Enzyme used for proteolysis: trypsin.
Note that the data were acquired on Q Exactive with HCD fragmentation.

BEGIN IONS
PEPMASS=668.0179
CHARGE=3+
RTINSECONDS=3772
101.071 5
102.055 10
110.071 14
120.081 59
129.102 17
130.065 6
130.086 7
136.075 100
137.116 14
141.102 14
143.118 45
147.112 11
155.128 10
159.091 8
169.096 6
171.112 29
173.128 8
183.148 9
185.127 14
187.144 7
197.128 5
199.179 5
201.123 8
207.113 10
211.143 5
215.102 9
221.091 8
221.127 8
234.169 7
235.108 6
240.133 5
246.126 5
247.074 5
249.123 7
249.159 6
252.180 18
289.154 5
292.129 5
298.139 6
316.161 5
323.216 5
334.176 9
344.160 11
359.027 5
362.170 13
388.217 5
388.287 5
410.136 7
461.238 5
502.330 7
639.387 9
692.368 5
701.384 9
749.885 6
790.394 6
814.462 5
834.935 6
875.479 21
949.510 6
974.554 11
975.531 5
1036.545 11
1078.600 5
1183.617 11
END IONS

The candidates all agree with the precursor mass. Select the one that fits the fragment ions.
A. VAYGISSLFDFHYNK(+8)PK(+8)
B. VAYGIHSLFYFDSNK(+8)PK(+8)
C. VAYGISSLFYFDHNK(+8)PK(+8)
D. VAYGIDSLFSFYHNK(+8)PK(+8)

Candidate D, VAYGIDSLFSFYHNK(+8)PK(+8). How many b and y ions match? 9 for A, 8 for B, 9 for C and 13 for D.

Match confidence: 0.99
Fragment matches:
- 110.071: H immonium
- 120.081: F immonium
- 136.075: Y immonium
- 137.116: y1-H2O
- 143.118: a2
- 155.128: y1
- 171.112: b2
- 173.128: internal-SL-CO
- 201.123: internal-SL
- 207.113: internal-AY-CO
- 221.091: internal-YG
- 234.169: y2-H2O
- 235.108: internal-AY
- 252.180: y2
- 292.129: internal-AYG
- 316.161: b3-H2O
- 334.176: b3
- 388.217: internal-HNK(+8)
- 388.287: y3
- 502.330: y4
- 639.387: y5
- 692.368: y11++
- 749.885: y12++
- 834.935: y14++
- 949.510: y7
- 1036.545: y8
- 1183.617: y9